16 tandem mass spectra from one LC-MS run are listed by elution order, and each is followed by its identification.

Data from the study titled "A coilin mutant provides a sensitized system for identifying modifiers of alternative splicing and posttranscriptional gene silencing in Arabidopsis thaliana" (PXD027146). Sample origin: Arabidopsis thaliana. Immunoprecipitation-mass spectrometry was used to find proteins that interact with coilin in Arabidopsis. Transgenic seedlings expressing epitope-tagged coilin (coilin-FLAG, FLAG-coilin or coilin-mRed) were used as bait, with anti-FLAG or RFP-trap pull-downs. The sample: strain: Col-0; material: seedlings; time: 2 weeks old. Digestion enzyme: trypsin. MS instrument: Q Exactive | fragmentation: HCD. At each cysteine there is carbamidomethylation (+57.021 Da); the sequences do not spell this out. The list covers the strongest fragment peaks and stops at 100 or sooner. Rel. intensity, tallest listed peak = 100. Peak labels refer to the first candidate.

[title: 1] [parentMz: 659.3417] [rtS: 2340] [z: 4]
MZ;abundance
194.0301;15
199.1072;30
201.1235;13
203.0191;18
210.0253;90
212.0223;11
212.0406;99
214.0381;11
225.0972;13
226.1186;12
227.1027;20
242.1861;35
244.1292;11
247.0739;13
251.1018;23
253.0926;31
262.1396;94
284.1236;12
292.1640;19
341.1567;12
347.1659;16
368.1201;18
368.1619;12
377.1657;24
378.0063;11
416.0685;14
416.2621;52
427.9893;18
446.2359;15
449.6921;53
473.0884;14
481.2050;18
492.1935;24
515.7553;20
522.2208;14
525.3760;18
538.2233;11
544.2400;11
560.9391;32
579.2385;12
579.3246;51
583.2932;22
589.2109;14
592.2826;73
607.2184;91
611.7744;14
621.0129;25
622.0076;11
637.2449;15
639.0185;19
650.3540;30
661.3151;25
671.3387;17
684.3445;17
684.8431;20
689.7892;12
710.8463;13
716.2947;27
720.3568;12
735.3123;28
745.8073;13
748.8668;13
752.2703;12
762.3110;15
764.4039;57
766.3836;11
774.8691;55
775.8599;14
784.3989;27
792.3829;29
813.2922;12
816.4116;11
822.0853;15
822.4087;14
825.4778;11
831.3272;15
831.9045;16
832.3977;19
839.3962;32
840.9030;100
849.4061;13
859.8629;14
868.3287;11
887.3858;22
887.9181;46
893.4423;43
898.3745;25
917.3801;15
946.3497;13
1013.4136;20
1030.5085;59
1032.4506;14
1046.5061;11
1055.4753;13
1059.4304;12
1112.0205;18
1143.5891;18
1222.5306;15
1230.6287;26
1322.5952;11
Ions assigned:
416.2621	y4
579.3246	y5 +Y
650.3540	y6 +A
764.4039	y7 +N
893.4423	y8 +E
1030.5085	y9 +H
515.7553	y9(2+)
1143.5891	y10 +I
1230.6287	y11 +S
684.3445	y12(2+) +H
748.8668	y13(2+) +E
792.3829	y14(2+) +S
840.9030	y15(2+) +P
560.9391	y15(3+)
1055.4753	y19(2+)
1112.0205	y20(2+) +I
822.0853	y22(3+) +LK
525.3760	b5
825.4778	b8 +GEN
831.9045	y15-18(2+)
832.3977	y15-17(2+)
538.2233	int. PSEHS
684.8431	y12(2+)+i
Proposed peptide: AVLKIGENEPSEHSIHENAYGLAR
Estimated confidence: high, 90%
Calculated monoisotopic mass: 2633.3198 Da | Mass error: +6.8 ppm | Bonds covered: 16 of 23 | Residues the ladder does not order: A1-V2, L3-K4, G6-N8, G21-R24

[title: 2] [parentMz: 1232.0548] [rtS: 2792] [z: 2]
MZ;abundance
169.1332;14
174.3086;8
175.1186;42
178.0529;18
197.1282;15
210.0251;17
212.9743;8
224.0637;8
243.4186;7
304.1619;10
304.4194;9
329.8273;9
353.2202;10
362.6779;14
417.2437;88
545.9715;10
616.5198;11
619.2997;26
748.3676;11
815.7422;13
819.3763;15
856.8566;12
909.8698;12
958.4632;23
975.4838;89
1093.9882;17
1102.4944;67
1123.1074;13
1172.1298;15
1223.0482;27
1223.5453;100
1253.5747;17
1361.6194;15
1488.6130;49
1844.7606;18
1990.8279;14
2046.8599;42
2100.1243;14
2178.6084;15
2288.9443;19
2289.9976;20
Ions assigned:
175.1186	y1 +R
304.1619	y2 +E
417.2437	y3 +L
619.2997	y5 +SD
975.4838	y8 +ARE
1253.5747	y10 +YD
1102.4944	y18(2+)
1488.6130	b12
2046.8599	b17
958.4632	y8-17
1990.8279	y16-17
1093.9882	y18-17(2+)
1223.0482	prec-18(2+)
1223.5453	prec-17(2+)
169.1332	int. PV-28
197.1282	int. PV
Proposed peptide: MKPVFCGNFEYDARESDLER
Estimated confidence: high, 90%
Calculated monoisotopic mass: 2462.0995 Da | Mass error: -1.8 ppm | Bonds covered: 7 of 19 | Residues the ladder does not order: M1-K2, P3-E10, Y11-D12, A13-E15, S16-D17

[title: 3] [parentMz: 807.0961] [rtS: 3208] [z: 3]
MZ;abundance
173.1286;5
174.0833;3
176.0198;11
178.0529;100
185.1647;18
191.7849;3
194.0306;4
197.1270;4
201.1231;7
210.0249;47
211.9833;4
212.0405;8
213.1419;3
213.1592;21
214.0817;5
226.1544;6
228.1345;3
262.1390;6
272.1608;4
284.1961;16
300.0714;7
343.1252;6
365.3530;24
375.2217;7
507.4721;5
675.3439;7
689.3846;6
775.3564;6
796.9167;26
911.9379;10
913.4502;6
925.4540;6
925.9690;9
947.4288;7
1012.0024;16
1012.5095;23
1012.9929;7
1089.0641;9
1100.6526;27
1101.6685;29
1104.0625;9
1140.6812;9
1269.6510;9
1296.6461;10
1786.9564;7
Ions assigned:
375.2217	y3 +VEK
947.4288	y8
1296.6461	y11 +HLV
796.9167	y14(2+) +PKA
911.9379	y16(2+) +DD
1012.0024	y18(2+) +SL
1104.0625	y20(2+) +AI
213.1592	b2 +IV
284.1961	b3 +A
675.3439	y12-18(2+)
185.1647	a2
272.1608	int. AIS
1012.5095	y18(2+)+i
Proposed peptide: IVAISLDDPKAHLVNDVEDVEK
Estimated confidence: high, 90%
Calculated monoisotopic mass: 2418.2642 Da | Mass error: +0.9 ppm | Bonds covered: 8 of 21 | Residues the ladder does not order: I1-V2, S5-L6, P9-A11, H12-V14, N15-D19, V20-K22

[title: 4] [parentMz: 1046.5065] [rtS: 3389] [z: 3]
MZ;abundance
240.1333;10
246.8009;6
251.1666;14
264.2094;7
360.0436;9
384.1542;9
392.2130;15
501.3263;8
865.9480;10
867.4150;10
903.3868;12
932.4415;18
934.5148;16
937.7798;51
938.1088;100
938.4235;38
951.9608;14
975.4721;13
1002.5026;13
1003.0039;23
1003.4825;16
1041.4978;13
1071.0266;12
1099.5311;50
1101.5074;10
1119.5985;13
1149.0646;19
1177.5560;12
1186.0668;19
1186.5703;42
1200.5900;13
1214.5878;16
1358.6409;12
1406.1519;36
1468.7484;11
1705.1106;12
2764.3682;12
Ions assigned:
501.3263	y4
251.1666	y4(2+)
865.9480	y16(2+)
951.9608	y18(2+) +GD
1002.5026	y19(2+) +T
1071.0266	y20(2+) +H
1099.5311	y21(2+) +G
1149.0646	y22(2+) +V
1214.5878	y23(2+) +M
1406.1519	y27(2+)
937.7798	y27(3+)
975.4721	y28(3+) +L
1101.5074	y10-17
1200.5900	y11-17
384.1542	int. PNGD
938.1088	y27(3+)+i
1003.0039	y19(2+)+i
Proposed peptide: VNLPNGDMVGHTGDIEATVVACEAADRAVR
Estimated confidence: high, 90%
Calculated monoisotopic mass: 3136.5030 Da | Mass error: -1.7 ppm | Bonds covered: 10 of 29 | Residues the ladder does not order: V1-N2, P4-D7, G13-D14, I15-D26, R27-R30

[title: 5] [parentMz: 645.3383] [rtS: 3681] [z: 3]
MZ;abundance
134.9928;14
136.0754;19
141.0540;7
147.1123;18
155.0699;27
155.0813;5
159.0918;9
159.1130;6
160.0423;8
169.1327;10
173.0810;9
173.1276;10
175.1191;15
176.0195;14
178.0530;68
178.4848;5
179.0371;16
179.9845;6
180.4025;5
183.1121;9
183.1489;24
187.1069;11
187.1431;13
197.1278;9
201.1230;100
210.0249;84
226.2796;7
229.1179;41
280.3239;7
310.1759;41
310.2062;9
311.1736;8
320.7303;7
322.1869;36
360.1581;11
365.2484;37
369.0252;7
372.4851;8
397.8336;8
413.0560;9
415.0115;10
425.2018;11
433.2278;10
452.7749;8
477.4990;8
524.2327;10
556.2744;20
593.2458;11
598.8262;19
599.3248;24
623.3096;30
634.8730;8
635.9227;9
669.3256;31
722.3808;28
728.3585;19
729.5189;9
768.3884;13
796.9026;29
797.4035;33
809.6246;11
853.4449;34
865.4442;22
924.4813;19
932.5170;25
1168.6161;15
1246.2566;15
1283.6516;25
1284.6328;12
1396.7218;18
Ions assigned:
147.1123	y1 +K
310.1759	y2 +Y
425.2018	y3 +D
669.3256	y5 +ML
768.3884	y6 +V
865.4442	y7 +P
433.2278	y7(2+)
796.9026	y14(2+)
853.4449	y15(2+) +I
229.1179	b2 +DL
1396.7218	b13
201.1230	a2
360.1581	int. MLD
556.2744	int. PVMLD
136.0754	immonium Y
797.4035	y14(2+)+i
Proposed peptide: DLIGNARDITPVMLDYK
Estimated confidence: very high, 99%
Calculated monoisotopic mass: 1932.9979 Da | Mass error: -2.5 ppm | Bonds covered: 9 of 16 | Residues the ladder does not order: D1-L2, G4-T10

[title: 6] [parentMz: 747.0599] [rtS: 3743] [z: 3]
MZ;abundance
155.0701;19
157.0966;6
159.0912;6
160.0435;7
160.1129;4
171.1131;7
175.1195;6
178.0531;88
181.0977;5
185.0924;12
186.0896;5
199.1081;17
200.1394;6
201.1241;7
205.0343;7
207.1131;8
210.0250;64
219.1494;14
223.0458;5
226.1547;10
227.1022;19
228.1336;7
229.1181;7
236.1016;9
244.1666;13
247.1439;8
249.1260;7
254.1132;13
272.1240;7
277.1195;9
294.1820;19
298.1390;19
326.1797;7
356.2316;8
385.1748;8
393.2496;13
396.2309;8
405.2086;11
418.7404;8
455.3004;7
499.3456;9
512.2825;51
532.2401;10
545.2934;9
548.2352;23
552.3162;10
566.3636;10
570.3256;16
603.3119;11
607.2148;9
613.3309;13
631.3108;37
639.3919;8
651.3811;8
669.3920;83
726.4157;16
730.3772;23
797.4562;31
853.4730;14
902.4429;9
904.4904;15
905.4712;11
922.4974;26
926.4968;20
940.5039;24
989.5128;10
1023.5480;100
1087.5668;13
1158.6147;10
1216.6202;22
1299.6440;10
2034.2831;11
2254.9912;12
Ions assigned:
294.1820	y2 +FK
393.2496	y3 +V
639.3919	y5 +FV
726.4157	y6 +S
797.4562	y7 +A
926.4968	y8 +E
1023.5480	y9 +P
512.2825	y9(2+)
1299.6440	y11 +FE
356.2316	b3 +KQV
455.3004	b4 +V
570.3256	b5 +D
669.3920	b6 +V
853.4730	b8 +PS
940.5039	b9 +S
1087.5668	b10 +F
1216.6202	b11 +E
219.1494	b4-18(2+)
552.3162	b5-18
651.3811	b6-18
922.4974	b9-18
157.0966	int. PS-28
185.0924	int. PS
199.1081	int. EP-28
200.1394	int. QV-28
227.1022	int. EP
228.1336	int. QV
247.1439	int. FV
254.1132	int. PSS-18
272.1240	int. PSS
277.1195	int. FE
298.1390	int. PEA
385.1748	int. PEAS
532.2401	int. PEASF
548.2352	int. PSSFE
631.3108	int. PEASFV
Proposed peptide: KQVVDVPSSFEPEASFVVFK
Estimated confidence: very high, 99%
Calculated monoisotopic mass: 2238.1572 Da | Mass error: +0.3 ppm | Bonds covered: 14 of 19 | Residues the ladder does not order: K1-V3, P7-S8, F16-V17, F19-K20

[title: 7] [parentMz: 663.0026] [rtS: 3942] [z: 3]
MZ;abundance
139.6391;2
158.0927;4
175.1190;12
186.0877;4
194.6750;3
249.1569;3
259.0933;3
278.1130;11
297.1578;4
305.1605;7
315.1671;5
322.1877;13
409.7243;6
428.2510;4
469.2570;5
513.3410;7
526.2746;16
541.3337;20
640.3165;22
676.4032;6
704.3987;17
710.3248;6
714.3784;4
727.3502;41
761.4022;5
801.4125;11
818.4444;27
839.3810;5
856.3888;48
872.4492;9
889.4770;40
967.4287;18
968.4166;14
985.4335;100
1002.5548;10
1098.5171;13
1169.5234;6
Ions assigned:
175.1190	y1 +R
322.1877	y2 +F
469.2570	y3 +F
526.2746	y4 +G
640.3165	y5 +N
727.3502	y6 +S
856.3888	y7 +E
985.4335	y8 +E
1098.5171	y9 +I
315.1671	b3 +KAD
428.2510	b4 +L
541.3337	b5 +L
704.3987	b6 +Y
818.4444	b7 +N
409.7243	b7(2+)
889.4770	b8 +A
1002.5548	b9 +I
158.0927	y1-17
305.1605	y2-17
710.3248	y6-17
839.3810	y7-17
967.4287	y8-18
968.4166	y8-17
297.1578	b3-18
801.4125	b7-17
872.4492	b8-17
513.3410	a5
676.4032	a6
186.0877	int. NA
259.0933	int. EE
278.1130	int. YN
Proposed peptide: KADLLYNAIEESNGFFR
Estimated confidence: very high, 99%
Calculated monoisotopic mass: 1985.9847 Da | Mass error: +0.6 ppm | Bonds covered: 14 of 16 | Residues the ladder does not order: K1-D3

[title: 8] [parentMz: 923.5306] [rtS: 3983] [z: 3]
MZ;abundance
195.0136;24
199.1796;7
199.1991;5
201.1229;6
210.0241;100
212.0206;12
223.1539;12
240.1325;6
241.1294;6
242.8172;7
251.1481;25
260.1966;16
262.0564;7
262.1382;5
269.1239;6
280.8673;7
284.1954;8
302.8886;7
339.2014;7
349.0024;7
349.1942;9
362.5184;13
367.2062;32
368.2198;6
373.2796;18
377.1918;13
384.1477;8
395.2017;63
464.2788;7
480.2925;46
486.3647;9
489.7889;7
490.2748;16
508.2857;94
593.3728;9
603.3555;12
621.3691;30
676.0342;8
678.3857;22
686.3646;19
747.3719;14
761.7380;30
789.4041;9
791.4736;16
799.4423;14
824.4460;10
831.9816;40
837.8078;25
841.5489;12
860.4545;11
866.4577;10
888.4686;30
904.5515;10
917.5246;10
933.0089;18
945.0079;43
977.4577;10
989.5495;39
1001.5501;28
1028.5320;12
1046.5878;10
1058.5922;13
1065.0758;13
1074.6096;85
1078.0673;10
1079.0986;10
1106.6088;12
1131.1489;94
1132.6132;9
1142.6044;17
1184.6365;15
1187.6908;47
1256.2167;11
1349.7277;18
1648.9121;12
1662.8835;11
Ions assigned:
260.1966	y2 +LK
373.2796	y3 +L
486.3647	y4 +L
841.5489	y7 +QVQ
831.9816	y15(2+)
933.0089	y17(2+) +SD
989.5495	y18(2+) +L
1074.6096	y20(2+) +GL
1131.1489	y21(2+) +I
1187.6908	y22(2+) +L
1256.2167	y23(2+) +H
395.2017	b4
508.2857	b5 +L
621.3691	b6 +I
678.3857	b7 +G
791.4736	b8 +L
904.5515	b9 +L
1106.6088	b11 +SD
1028.5320	b20(2+)
1078.0673	b21(2+) +V
240.1325	b3-18
377.1918	b4-18
490.2748	b5-18
603.3555	b6-18
367.2062	a4
480.2925	a5
593.3728	a6
917.5246	prec-18(3+)
201.1229	int. TV
223.1539	int. HL-28
251.1481	int. HL
284.1954	int. LIG
Proposed peptide: GTVHLIGLLSDGGVHSRLDQVQLLLK
Estimated confidence: very high, 99%
Calculated monoisotopic mass: 2767.5708 Da | Mass error: -0.3 ppm | Bonds covered: 14 of 25 | Residues the ladder does not order: G1-V3, S10-D11, G12-D19, L25-K26

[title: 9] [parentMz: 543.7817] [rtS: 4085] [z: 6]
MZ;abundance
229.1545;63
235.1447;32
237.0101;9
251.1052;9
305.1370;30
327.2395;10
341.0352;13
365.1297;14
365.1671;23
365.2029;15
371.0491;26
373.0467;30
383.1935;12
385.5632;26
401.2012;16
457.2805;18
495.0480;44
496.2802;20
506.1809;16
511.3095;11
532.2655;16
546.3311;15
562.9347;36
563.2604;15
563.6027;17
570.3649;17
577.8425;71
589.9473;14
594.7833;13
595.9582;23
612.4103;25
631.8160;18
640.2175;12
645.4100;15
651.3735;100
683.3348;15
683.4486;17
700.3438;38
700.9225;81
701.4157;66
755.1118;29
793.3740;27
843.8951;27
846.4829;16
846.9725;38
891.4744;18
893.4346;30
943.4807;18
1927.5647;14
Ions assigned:
645.4100	y5
891.4744	y7 +DM
631.8160	y11(2+)
700.3438	y12(2+) +H
793.3740	y14(2+) +AD
843.8951	y15(2+) +T
562.9347	y15(3+)
893.4346	y16(2+) +V
595.9582	y16(3+)
683.3348	y18(3+) +YV
594.7833	y10-17(2+)
496.2802	b5-18
Proposed peptide: TILDAIEQVGGIYVVTADHGNAEDMVKRDK
Estimated confidence: high, 90%
Calculated monoisotopic mass: 3256.6398 Da | Mass error: +2.1 ppm | Bonds covered: 8 of 29 | Residues the ladder does not order: T1-I12, Y13-V14, A17-D18, G20-E23, D24-M25, V26-K30

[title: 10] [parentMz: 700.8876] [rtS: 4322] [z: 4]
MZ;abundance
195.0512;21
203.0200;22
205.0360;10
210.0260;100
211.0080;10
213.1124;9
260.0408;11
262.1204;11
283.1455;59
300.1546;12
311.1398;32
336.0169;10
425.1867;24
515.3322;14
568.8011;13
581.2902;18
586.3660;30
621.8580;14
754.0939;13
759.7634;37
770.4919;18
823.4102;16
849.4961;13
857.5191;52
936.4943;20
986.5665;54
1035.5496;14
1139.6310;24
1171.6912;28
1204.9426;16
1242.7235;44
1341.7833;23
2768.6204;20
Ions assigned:
515.3322	y4
586.3660	y5 +A
770.4919	y7 +AI
857.5191	y8 +S
986.5665	y9 +E
1171.6912	y11 +GK
1242.7235	y12 +A
621.8580	y12(2+)
1341.7833	y13 +V
759.7634	y22(3+)
311.1398	b2 +YF
425.1867	b3 +N
283.1455	a2
262.1204	int. FN
Proposed peptide: YFNVPFGHAAIELVAGKESAIAQVIR
Estimated confidence: high, 90%
Calculated monoisotopic mass: 2799.5072 Da | Mass error: +5.0 ppm | Bonds covered: 11 of 25 | Residues the ladder does not order: Y1-F2, P5-L13, G16-K17, A20-I21, Q23-R26

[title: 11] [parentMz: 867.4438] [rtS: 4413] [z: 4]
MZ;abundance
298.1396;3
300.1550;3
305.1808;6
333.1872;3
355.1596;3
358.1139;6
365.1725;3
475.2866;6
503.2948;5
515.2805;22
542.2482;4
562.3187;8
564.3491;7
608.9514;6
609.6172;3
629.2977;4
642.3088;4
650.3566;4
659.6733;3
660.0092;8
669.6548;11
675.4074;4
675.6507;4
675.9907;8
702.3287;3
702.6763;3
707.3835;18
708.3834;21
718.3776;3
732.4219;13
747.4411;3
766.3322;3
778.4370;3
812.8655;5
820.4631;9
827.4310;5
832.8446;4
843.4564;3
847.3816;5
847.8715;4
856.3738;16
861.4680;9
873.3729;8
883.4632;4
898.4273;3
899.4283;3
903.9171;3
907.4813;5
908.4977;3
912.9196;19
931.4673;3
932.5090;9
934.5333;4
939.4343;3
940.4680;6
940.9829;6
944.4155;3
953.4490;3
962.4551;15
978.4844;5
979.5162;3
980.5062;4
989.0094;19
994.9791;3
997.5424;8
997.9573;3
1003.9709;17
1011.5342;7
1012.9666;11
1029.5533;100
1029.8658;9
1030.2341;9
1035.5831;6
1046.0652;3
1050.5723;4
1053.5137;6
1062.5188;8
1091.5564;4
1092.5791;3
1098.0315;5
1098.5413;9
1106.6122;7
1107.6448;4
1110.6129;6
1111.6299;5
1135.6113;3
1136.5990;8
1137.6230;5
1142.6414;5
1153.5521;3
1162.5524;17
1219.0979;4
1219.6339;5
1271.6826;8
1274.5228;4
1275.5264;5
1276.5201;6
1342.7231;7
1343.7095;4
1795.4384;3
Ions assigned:
305.1808	y3 +GTK
475.2866	y5 +GL
562.3187	y6 +S
675.4074	y7 +L
732.4219	y8 +G
861.4680	y9 +E
932.5090	y10 +A
1029.5533	y11 +P
515.2805	y11(2+)
1142.6414	y12 +I
1271.6826	y13 +E
1342.7231	y14 +A
642.3088	b17(3+)
675.9907	b18(3+) +T
1098.5413	b20(2+) +VA
1219.6339	b22(2+) +EI
931.4673	b26(3+)
843.4564	y9-18
1011.5342	y11-18
298.1396	int. PAE
300.1550	int. VAE
355.1596	int. PAEG
Proposed peptide: AMGTKDVRVDEEFFSLVTVAEIPAEGLSGLGTK
Estimated confidence: high, 90%
Calculated monoisotopic mass: 3465.7701 Da | Mass error: -6.9 ppm | Bonds covered: 13 of 32 | Residues the ladder does not order: A1-V17, G29-L30, G31-K33

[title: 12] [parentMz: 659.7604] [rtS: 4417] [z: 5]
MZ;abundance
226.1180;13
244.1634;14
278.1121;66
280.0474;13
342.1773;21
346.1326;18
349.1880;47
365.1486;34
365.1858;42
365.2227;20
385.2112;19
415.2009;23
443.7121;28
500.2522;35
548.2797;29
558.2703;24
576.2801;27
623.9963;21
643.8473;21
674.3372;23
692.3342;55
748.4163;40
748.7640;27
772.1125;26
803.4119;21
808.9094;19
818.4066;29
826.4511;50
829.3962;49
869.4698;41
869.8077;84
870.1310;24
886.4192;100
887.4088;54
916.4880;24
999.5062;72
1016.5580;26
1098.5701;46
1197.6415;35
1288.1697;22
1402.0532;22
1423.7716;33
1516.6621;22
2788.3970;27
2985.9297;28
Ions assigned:
692.3342	y7
829.3962	y8 +H
415.2009	y8(2+)
886.4192	y9 +G
443.7121	y9(2+)
999.5062	y10 +I
500.2522	y10(2+)
1098.5701	y11 +V
1197.6415	y12 +V
748.4163	y21(3+)
772.1125	y22(3+) +A
826.4511	y23(3+) +Y
869.4698	y24(3+) +E
278.1121	b3 +YGG
576.2801	b7
818.4066	b9 +IE
674.3372	y7-18
558.2703	b7-18
548.2797	a7
869.8077	y24(3+)+i
Proposed peptide: YGGVGAAIEYAVLHLKVENIVVIGHSACGGIK
Estimated confidence: high, 90%
Calculated monoisotopic mass: 3293.7595 Da | Mass error: +1.9 ppm | Bonds covered: 12 of 31 | Residues the ladder does not order: Y1-G3, V4-A7, V12-I20, S26-K32

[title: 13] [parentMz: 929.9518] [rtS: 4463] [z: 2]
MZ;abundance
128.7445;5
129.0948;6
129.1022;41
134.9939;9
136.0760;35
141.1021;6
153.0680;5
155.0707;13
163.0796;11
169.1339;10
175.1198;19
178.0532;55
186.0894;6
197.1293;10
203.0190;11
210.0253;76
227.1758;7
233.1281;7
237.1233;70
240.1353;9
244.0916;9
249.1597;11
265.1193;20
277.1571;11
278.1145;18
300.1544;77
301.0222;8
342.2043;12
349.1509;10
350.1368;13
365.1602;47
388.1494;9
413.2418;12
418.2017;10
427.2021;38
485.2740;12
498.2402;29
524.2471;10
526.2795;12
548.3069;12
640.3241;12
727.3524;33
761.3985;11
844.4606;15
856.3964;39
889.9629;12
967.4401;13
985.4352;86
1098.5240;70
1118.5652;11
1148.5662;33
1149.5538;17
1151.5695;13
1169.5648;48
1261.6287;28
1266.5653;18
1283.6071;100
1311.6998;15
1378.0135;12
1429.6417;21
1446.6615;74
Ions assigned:
175.1198	y1 +R
526.2795	y4 +GFF
640.3241	y5 +N
727.3524	y6 +S
856.3964	y7 +E
985.4352	y8 +E
1098.5240	y9 +I
1169.5648	y10 +A
1283.6071	y11 +N
1446.6615	y12 +Y
300.1544	b3 +ADL
413.2418	b4 +L
967.4401	y8-18
1266.5653	y11-17
1429.6417	y12-17
186.0894	int. NA
227.1758	int. LL
249.1597	int. LY-28
277.1571	int. LY
278.1145	int. YN
342.2043	int. DLL
349.1509	int. YNA
388.1494	int. ESNG
136.0760	immonium Y
Proposed peptide: ADLLYNAIEESNGFFR
Estimated confidence: very high, 99%
Calculated monoisotopic mass: 1857.8897 Da | Mass error: -0.4 ppm | Bonds covered: 11 of 15 | Residues the ladder does not order: A1-L3, G13-F15

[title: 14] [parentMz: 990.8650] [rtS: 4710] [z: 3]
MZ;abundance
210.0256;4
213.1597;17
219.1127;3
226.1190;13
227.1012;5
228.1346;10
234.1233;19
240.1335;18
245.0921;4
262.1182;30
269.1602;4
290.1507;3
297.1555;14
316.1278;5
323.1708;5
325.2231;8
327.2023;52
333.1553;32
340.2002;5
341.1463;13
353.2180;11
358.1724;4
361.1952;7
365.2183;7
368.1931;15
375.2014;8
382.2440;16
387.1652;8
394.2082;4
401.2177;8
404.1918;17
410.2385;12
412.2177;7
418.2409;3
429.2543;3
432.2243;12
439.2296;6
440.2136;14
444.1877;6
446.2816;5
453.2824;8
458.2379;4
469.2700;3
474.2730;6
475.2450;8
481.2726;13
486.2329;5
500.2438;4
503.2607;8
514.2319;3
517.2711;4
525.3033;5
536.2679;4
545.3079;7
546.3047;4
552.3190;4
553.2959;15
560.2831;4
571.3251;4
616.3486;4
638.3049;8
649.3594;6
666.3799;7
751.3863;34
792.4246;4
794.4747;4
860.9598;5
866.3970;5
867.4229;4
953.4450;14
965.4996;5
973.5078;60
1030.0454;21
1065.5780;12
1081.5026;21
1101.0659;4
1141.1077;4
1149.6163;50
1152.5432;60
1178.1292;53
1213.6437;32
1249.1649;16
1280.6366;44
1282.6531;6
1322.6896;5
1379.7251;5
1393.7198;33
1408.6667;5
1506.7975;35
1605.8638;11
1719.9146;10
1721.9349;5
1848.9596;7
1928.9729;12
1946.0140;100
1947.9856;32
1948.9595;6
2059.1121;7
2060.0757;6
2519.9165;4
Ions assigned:
361.1952	y2 +WR
475.2450	y3 +N
638.3049	y4 +Y
751.3863	y5 +L
953.4450	y7 +SD
1081.5026	y8 +Q
1152.5432	y9 +A
1280.6366	y10 +K
1393.7198	y11 +L
1506.7975	y12 +L
1605.8638	y13 +V
1719.9146	y14 +N
1848.9596	y15 +E
1946.0140	y16 +P
973.5078	y16(2+)
2059.1121	y17 +L
1030.0454	y17(2+)
1065.5780	y18(2+) +A
1149.6163	y20(2+) +PA
1178.1292	y21(2+) +G
1213.6437	y22(2+) +A
1249.1649	y23(2+) +A
1322.6896	y24(2+) +F
1379.7251	y25(2+) +N
213.1597	b2 +VI
327.2023	b3 +N
474.2730	b4 +F
545.3079	b5 +A
616.3486	b6 +A
1928.9729	y16-17
1141.1077	y20-17(2+)
219.1127	int. FA
226.1190	int. AGP
227.1012	int. PE
228.1346	int. IN
234.1233	int. NF-28
240.1335	int. PAA
262.1182	int. NF
290.1507	int. FAA
297.1555	int. AAGP
333.1553	int. NFA
341.1463	int. PEN
353.2180	int. PAAL
375.2014	int. INF
404.1918	int. NFAA
440.2136	int. PENV
553.2959	int. PENVL
666.3799	int. PENVLL
Proposed peptide: VINFAAGPAALPENVLLKAQSDLYNWR
Estimated confidence: very high, 99%
Calculated monoisotopic mass: 2969.5763 Da | Mass error: -1.1 ppm | Bonds covered: 22 of 26 | Residues the ladder does not order: V1-I2, P8-A9, S21-D22, W26-R27

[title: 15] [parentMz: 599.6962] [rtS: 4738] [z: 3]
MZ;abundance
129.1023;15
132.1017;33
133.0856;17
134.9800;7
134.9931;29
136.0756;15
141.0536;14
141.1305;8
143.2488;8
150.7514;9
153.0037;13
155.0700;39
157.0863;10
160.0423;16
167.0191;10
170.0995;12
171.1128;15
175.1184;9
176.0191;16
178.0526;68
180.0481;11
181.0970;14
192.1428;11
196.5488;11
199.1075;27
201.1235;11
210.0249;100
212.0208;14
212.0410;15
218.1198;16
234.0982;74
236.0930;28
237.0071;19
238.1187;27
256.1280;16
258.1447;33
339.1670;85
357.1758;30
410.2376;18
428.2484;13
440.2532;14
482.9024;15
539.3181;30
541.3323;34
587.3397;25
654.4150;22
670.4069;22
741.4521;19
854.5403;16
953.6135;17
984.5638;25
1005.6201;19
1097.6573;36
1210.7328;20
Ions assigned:
132.1017	y1 +I
587.3397	y6
258.1447	b3 +SGI
670.4069	b7
984.5638	b10 +KDA
1097.6573	b11 +L
1210.7328	b12 +I
440.2532	b5-18
539.3181	b6-18
Proposed peptide: SGIVTVIKDALIPTGTVI
Estimated confidence: high, 90%
Calculated monoisotopic mass: 1796.0659 Da | Mass error: +0.5 ppm | Bonds covered: 6 of 17 | Residues the ladder does not order: S1-I3, V4-I7, K8-A10, P13-V17

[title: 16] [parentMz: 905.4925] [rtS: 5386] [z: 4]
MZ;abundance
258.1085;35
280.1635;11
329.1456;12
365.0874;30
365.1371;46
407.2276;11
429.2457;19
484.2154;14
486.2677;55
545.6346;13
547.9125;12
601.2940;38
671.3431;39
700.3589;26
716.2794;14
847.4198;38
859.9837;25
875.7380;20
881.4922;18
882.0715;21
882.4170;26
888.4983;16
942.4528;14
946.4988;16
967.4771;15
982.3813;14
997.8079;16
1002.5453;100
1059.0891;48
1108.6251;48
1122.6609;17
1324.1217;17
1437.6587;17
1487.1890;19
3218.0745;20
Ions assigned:
429.2457	y5
486.2677	y6 +G
601.2940	y7 +D
700.3589	y8 +V
946.4988	y10 +VF
671.3431	b6
881.4922	b8 +PL
1122.6609	b10 +KL
859.9837	b15(2+)
888.4983	b16(2+) +G
1002.5453	b18(2+) +ID
1059.0891	b19(2+) +I
1108.6251	b20(2+) +V
484.2154	int. PWAE
Proposed peptide: VVSNRDPLKLPWAELGIDIVIEGTGVFVDGPGAGK
Estimated confidence: high, 90%
Calculated monoisotopic mass: 3617.9457 Da | Mass error: -1.3 ppm | Bonds covered: 13 of 34 | Residues the ladder does not order: V1-D6, P7-L8, K9-L10, P11-L15, I17-D18, I21-G25, V26-F27, P31-K35